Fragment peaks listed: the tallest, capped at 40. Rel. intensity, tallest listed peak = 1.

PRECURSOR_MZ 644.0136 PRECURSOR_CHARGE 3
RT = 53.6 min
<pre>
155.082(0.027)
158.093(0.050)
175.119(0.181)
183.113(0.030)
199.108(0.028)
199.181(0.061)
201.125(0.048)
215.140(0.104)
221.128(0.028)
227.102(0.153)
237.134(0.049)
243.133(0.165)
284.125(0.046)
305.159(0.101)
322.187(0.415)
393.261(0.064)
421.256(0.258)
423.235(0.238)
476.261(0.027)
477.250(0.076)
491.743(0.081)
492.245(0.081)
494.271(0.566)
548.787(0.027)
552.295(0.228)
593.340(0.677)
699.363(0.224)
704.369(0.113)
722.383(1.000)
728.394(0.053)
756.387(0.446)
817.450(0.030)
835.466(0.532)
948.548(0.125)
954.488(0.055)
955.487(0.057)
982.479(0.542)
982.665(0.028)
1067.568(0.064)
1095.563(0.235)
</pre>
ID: LAHVMFGPEIIEVATFR
Chance of being right: 0.99
Modifications: none
Formula: C90H140N22O23S
Monoisotopic mass: 1929.0182 Da
Mass error: +0.4 ppm
Intensity explained: 97%
Backbone bonds with an ion: 12 of 16
Neutral mass: 1929.019 Da
Peaks accounted for: 722.383 [y6], 593.340 [y5], 494.271 [y4], 982.479 [b9], 835.466 [y7], 756.387 [b7], 322.187 [b3], 421.256 [b4], 423.235 [y3], 1095.563 [b10], 552.295 [b5], 699.363 [b6], 175.119 [y1], 243.133 [int EI], 227.102 [int PE], 948.548 [y8], 704.369 [y6-H2O], 215.140 [int EI-CO], 305.159 [y2-NH3], 492.245 [b9^2 iso1], 491.743 [b9^2], 477.250 [y4-NH3], 393.261 [a4], 1067.568 [a10], 955.487 [a9 iso1], 954.488 [a9], 728.394 [a7], 158.093 [y1-NH3], 237.134 [int HV], 284.125 [int GPE], 817.450 [y7-H2O], 199.108 [int PE-CO], 476.261 [y4-H2O], 155.082 [int GP]

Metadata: The sample originates from Salmonella enterica subsp. enterica serovar Cerro. Recorded for this sample: strain: Cerro 87; material: cell lysate pull-down; medium: LB; treatment: PT-modified DNA probe B12 pull-down. Peptides were generated by digestion with trypsin. What were the spectra measured on? Q Exactive.